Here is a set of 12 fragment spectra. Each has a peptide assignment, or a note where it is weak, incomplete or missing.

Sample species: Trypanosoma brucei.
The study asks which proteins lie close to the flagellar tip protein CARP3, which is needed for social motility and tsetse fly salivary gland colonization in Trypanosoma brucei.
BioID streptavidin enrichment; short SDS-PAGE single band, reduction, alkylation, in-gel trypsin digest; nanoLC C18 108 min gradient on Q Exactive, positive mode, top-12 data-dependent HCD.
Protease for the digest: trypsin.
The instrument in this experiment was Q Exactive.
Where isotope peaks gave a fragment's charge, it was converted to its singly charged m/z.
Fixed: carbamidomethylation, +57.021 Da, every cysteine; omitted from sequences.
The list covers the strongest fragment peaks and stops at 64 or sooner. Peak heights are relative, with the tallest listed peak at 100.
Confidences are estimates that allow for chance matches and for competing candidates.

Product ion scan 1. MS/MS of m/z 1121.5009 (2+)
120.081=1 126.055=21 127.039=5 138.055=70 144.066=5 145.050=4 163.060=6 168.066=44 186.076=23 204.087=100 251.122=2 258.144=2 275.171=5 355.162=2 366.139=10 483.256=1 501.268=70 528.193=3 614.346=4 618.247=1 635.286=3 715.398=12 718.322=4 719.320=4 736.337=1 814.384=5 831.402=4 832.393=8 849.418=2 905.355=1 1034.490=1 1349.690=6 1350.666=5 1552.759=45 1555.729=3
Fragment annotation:
- y2 +QK, 275.17
- y4 +PE, 501.27
- y5 +I, 614.35
- y6 +T, 715.40
- b5, 635.29
- b6 +T, 736.34
- b7 +I, 849.42
- y2-NH3, 258.14
- y4-H2O, 483.26
- b6-H2O, 718.32
- b7-H2O, 831.40
- b7-NH3, 832.39
- a2, 251.12
- HexNAc fragment, 138.06
- HexNAc fragment, 144.07
- HexNAc-2H2O, 168.07
- HexNAc-H2O, 186.08
- HexNAc, 204.09
- HexHexNAc, 366.14
- Hex2HexNAc, 528.19
- Y0, 1349.69
- Y1, 1552.76
- PEQ internal, 355.16
- imm F, 120.08
Candidate sequences:
* FMEN[+892.3172]ITIPEQK: probable
Chemical formula: C94H152N16O44S
Theoretical neutral mass: 2240.9869 Da
Explained intensity: 88%
Residues the ladder does not order: F1-I5, P8-E9, Q10-K11

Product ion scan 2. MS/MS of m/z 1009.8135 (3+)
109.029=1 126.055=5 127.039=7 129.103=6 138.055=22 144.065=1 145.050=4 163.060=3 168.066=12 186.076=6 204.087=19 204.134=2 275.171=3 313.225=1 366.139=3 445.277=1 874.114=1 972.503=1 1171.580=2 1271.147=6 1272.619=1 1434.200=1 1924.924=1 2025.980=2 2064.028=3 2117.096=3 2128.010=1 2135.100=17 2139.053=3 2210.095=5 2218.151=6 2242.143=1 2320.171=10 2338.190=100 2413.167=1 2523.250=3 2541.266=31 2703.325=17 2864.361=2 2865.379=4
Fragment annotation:
- y2 +GK, 204.13
- y3 +A, 275.17
- y5 +GI, 445.28
- b3 +KAL, 313.23
- b10, 972.50
- y1-H2O, 129.10
- HexNAc fragment, 138.06
- HexNAc fragment, 144.07
- HexNAc-2H2O, 168.07
- HexNAc-H2O, 186.08
- HexNAc, 204.09
- HexHexNAc, 366.14
- Y2++, 1271.15
- Y0, 2135.10
- Y1, 2338.19
- Y2, 2541.27
- Y3, 2703.33
- Y4, 2865.38
Candidate sequences:
* KALTGAETAEFRN[+892.3172]ETAGIAGK: probable
Chemical formula: C125H207N29O57
Theoretical neutral mass: 3026.4191 Da
Explained intensity: 79%
Protein's organism: Trypanosoma brucei
Residues the ladder does not order: K1-L3, T4-E10, F11-A16, G17-I18, G20-K21

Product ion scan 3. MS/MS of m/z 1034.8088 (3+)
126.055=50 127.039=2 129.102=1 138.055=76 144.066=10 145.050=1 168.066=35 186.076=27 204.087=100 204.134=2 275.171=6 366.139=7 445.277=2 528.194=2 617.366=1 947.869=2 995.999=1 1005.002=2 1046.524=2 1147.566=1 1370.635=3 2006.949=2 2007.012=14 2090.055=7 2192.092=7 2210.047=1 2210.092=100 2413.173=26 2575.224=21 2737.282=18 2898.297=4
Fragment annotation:
- y2 +GK, 204.13
- y3 +A, 275.17
- y5 +GI, 445.28
- y7 +TA, 617.37
- b11, 1147.57
- y1-H2O, 129.10
- HexNAc fragment, 138.06
- HexNAc fragment, 144.07
- HexNAc-2H2O, 168.07
- HexNAc-H2O, 186.08
- HexNAc, 204.09
- HexHexNAc, 366.14
- Hex2HexNAc, 528.19
- Y0, 2007.01
- Y1, 2210.09
- Y2, 2413.17
- Y3, 2575.22
- Y4, 2737.28
Candidate sequences:
* ALTGAETAEFRN[+1095.3966]ETAGIAGK: probable
Chemical formula: C127H208N28O61
Theoretical neutral mass: 3101.4035 Da
Explained intensity: 84%
Protein's organism: Trypanosoma brucei
Residues the ladder does not order: A1-R11, N12-E13, T14-A15, G16-I17, G19-K20

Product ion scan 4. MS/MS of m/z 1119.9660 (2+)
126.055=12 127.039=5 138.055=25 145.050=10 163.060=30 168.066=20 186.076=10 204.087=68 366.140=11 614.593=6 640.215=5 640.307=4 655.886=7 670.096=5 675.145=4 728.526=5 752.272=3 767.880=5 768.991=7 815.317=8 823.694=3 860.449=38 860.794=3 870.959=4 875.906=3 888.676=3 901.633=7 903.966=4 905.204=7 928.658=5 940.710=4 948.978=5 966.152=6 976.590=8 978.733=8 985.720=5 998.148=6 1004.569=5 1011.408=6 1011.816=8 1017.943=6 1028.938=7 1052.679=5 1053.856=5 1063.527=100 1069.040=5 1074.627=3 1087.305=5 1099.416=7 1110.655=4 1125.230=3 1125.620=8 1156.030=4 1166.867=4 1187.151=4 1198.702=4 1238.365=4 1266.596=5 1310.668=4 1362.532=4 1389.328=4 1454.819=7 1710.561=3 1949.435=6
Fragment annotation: nothing assigned
Candidate sequences: no confident match

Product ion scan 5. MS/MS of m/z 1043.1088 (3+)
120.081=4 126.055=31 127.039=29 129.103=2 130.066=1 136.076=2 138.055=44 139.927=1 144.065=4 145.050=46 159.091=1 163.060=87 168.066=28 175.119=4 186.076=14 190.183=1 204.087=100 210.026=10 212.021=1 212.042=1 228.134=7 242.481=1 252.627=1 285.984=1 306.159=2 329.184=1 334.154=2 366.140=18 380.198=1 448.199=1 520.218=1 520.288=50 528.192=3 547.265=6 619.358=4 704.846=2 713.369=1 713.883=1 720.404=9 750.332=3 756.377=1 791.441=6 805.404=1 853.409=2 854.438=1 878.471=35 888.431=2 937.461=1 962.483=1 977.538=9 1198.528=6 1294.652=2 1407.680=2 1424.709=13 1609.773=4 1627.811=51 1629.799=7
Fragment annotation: nothing assigned
Candidate sequences: no reliable match

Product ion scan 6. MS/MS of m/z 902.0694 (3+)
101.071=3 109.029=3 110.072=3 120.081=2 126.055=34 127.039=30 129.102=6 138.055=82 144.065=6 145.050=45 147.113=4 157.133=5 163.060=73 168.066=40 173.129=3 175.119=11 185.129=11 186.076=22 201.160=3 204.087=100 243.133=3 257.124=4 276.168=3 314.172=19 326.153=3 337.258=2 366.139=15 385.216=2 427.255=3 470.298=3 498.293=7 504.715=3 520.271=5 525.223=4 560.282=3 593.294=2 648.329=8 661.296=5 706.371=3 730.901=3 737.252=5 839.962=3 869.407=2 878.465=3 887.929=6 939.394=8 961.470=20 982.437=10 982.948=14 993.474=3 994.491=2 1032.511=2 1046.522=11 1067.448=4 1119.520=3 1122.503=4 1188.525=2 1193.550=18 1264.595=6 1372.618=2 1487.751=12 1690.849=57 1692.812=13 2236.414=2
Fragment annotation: nothing assigned
Candidate sequences: no confident match

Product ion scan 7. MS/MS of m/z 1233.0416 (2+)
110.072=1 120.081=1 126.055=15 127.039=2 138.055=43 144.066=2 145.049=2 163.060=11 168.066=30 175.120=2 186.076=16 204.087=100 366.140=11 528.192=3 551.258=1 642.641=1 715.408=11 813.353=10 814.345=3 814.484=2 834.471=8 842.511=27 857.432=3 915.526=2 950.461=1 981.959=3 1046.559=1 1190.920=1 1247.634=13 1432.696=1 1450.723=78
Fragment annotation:
- y7, 715.41
- y8 +V, 814.48
- y9 +T, 915.53
- y10 +M, 1046.56
- HexNAc fragment, 138.06
- HexNAc fragment, 144.07
- HexNAc-2H2O, 168.07
- HexNAc-H2O, 186.08
- HexNAc, 204.09
- HexHexNAc, 366.14
- Hex2HexNAc, 528.19
- Y0, 1247.63
- Y1, 1450.72
Candidate sequences:
* SN[+1216.4229]MTVGGVNLQK isolated at M+1: probable
Chemical formula: C97H166N18O53S
Theoretical neutral mass: 2463.0568 Da
Explained intensity: 77%
Protein's organism: Trypanosoma brucei
Residues the ladder does not order: S1-N2, G6-K12

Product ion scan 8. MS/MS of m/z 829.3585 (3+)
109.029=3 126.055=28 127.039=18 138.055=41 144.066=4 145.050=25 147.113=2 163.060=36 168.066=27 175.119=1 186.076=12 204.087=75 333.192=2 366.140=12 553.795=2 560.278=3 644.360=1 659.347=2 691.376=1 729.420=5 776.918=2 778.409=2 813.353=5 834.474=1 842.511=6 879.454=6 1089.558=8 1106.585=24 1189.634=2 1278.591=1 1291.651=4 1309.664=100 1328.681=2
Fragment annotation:
- y1 +K, 147.11
- y2 +W, 333.19
- y6, 691.38
- y7 +S, 778.41
- y8 +T, 879.45
- HexNAc fragment, 138.06
- HexNAc fragment, 144.07
- HexNAc-2H2O, 168.07
- HexNAc-H2O, 186.08
- HexNAc, 204.09
- HexHexNAc, 366.14
- Y0++, 553.80
- Y0, 1106.59
- Y1, 1309.66
Candidate sequences:
* IN[+1378.4757]TSSGTIWK isolated at M+1: probable
Chemical formula: C101H165N15O56
Theoretical neutral mass: 2484.0525 Da
Explained intensity: 67%
Residues the ladder does not order: I1-N2, S5-I8

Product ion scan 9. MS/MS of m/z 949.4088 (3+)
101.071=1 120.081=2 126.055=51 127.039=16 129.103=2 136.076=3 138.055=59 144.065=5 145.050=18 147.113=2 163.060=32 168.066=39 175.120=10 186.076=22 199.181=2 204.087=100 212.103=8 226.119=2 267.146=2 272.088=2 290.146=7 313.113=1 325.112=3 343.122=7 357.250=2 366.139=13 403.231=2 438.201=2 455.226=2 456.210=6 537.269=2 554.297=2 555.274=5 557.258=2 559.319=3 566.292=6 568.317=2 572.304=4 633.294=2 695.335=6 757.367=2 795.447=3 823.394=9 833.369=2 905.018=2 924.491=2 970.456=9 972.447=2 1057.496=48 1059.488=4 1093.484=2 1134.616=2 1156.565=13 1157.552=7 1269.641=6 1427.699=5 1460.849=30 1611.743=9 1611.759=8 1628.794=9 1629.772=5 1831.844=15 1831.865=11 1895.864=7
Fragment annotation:
- y1 +R, 175.12
- y2 +D, 290.15
- y3 +I, 403.23
- y4 +Y, 566.29
- y5 +E, 695.34
- y6 +Q, 823.39
- y7 +F, 970.46
- y8 +S, 1057.50
- y9 +V, 1156.57
- y10 +L, 1269.64
- y12 +GT, 1427.70
- b6, 572.30
- b4-NH3, 343.12
- b5-H2O, 455.23
- b5-NH3, 456.21
- b6-H2O, 554.30
- b6-NH3, 555.27
- HexNAc fragment, 138.06
- HexNAc fragment, 144.07
- HexNAc-2H2O, 168.07
- HexNAc-H2O, 186.08
- HexNAc, 204.09
- HexHexNAc, 366.14
- Y0, 1628.79
- Y1, 1831.87
- imm Q, 101.07
- imm F, 120.08
- imm Y, 136.08
Candidate sequences:
* SN[+1216.4229]GTLVSFQEYIDR isolated at M+1: probable
Chemical formula: C117H185N21O60
Theoretical neutral mass: 2844.2071 Da
Explained intensity: 62%
Protein's organism: Trypanosoma brucei
Residues the ladder does not order: S1-N2, G3-T4

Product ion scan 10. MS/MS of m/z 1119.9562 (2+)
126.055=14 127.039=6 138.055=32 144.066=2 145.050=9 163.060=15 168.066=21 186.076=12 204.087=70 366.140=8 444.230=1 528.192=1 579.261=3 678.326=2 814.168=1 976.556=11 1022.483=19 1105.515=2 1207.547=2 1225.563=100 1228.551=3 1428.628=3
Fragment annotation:
- y5, 579.26
- y6 +V, 678.33
- b4, 444.23
- HexNAc fragment, 138.06
- HexNAc fragment, 144.07
- HexNAc-2H2O, 168.07
- HexNAc-H2O, 186.08
- HexNAc, 204.09
- HexHexNAc, 366.14
- Hex2HexNAc, 528.19
- Y0, 1022.48
- Y1, 1225.56
- Y2, 1428.63
Candidate sequences:
* VMN[+1216.4229]VSEESK: probable
Chemical formula: C87H147N13O52S
Theoretical neutral mass: 2237.8979 Da
Explained intensity: 81%
Residues the ladder does not order: V1-N3, S5-K9

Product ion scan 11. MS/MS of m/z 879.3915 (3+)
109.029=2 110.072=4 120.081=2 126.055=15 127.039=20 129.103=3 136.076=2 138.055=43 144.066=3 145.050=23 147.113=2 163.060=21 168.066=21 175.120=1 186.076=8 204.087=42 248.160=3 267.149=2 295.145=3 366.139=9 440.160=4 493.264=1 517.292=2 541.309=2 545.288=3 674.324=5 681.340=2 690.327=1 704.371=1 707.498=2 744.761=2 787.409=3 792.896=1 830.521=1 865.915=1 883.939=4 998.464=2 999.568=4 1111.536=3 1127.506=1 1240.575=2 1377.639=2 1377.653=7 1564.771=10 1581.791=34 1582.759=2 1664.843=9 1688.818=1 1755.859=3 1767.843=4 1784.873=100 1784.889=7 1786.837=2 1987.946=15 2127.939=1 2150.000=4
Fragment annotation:
- y1 +K, 147.11
- y2 +T, 248.16
- y5 +SSA, 493.26
- y7 +ST, 681.34
- b2 +FF, 295.15
- b4 +LH, 545.29
- b5 +E, 674.32
- b6 +L, 787.41
- y1-H2O, 129.10
- a2, 267.15
- a4, 517.29
- HexNAc fragment, 138.06
- HexNAc fragment, 144.07
- HexNAc-2H2O, 168.07
- HexNAc-H2O, 186.08
- HexNAc, 204.09
- HexHexNAc, 366.14
- Y0, 1581.79
- Y1, 1784.87
- Y2, 1987.95
- Y3, 2150.00
- imm H, 110.07
- imm F, 120.08
Candidate sequences:
* FFLHELN[+1054.3700]STSSATK: probable
Chemical formula: C111H174N20O53
Theoretical neutral mass: 2635.1535 Da
Explained intensity: 65%
Residues the ladder does not order: L3-H4, S8-T9, S10-A12

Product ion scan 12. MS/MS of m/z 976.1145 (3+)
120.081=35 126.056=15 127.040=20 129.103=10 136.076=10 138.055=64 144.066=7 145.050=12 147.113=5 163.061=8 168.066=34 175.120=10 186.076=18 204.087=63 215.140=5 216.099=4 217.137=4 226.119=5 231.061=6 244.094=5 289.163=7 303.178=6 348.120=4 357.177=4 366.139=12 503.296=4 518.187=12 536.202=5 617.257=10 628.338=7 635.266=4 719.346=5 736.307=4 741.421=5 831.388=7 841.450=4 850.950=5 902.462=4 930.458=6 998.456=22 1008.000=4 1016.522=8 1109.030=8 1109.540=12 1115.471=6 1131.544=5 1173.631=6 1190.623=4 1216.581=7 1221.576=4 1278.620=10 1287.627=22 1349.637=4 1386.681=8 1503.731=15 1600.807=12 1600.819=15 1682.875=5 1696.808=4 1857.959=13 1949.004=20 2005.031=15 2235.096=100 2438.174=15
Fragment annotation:
- y1 +R, 175.12
- y3 +GG, 289.16
- y5 +TL, 503.30
- b2 +DD, 231.06
- b5 +FGT, 536.20
- b6 +V, 635.27
- b7 +T, 736.31
- b13, 1278.62
- b5-H2O, 518.19
- b6-H2O, 617.26
- b8-H2O, 831.39
- b9-H2O, 930.46
- HexNAc fragment, 138.06
- HexNAc fragment, 144.07
- HexNAc-2H2O, 168.07
- HexNAc-H2O, 186.08
- HexNAc, 204.09
- HexHexNAc, 366.14
- Y0++, 1016.52
- Y1, 2235.10
- Y2, 2438.17
- TL internal, 215.14
- TN internal, 216.10
- imm F, 120.08
Candidate sequences:
* DDFGTVTLVASATN[+892.3172]HTLGGR isolated at M+2: probable
Chemical formula: C120H194N28O56
Theoretical neutral mass: 2923.3193 Da
Explained intensity: 57%
Protein's organism: Trypanosoma brucei
Residues the ladder does not order: F3-T5, L8-T13, N14-H15, T16-L17